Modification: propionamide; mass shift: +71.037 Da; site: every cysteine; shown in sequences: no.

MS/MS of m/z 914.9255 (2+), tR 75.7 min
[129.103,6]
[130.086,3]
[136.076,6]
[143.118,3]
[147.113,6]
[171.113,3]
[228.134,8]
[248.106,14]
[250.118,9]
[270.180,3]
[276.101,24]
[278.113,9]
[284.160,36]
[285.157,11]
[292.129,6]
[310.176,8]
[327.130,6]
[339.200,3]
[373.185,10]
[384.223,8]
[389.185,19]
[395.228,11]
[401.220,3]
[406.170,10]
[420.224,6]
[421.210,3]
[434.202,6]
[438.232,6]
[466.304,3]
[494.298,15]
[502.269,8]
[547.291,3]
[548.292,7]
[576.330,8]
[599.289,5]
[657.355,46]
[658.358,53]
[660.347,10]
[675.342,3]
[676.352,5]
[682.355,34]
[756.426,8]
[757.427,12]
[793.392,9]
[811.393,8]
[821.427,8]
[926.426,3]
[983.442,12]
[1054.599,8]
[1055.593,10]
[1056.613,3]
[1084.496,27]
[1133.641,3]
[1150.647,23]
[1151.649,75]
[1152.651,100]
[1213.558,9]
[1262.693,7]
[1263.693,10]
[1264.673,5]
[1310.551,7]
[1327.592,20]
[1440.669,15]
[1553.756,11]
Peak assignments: 682.355 -> y5, 1084.496 -> y9, 276.101 -> b2, 1327.592 -> y11, 389.185 -> b3, 1440.669 -> y12, 248.106 -> a2, 983.442 -> y8, 1553.756 -> y13, 373.185 -> internal-PFQ, 793.392 -> y6-H2O, 811.393 -> y6, 502.269 -> b4, 310.176 -> y2, 1310.551 -> y11-NH3, 147.113 -> y1, 136.076 -> imm Y, 420.224 -> y3-H2O, 438.232 -> y3, 129.103 -> y1-H2O, 599.289 -> b5-NH3, 926.426 -> y7, 401.220 -> internal-CLL, 421.210 -> y3-NH3, 130.086 -> y1-NH3
Putative IDs:
1. TCLLNETGDEPFQYK: 99%
Precursor error: +0.8 ppm | Protein: Glutamine synthetase (GLUL, P15104) | Species: Homo sapiens | Neutral mass: 1827.836 Da | Order not shown by the fragments: T1-C2, N5-E6, P11-F12

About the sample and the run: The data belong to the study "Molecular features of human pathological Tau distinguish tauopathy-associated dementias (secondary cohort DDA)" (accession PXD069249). The biological material was derived from Homo sapiens. Sample details: material: brain tissue, Brodmann area 39; extract: sarkosyl-insoluble fraction; clinical group: progressive supranuclear palsy. The proteins were cleaved with trypsin. Data were collected with HCD fragmentation on Q Exactive HF.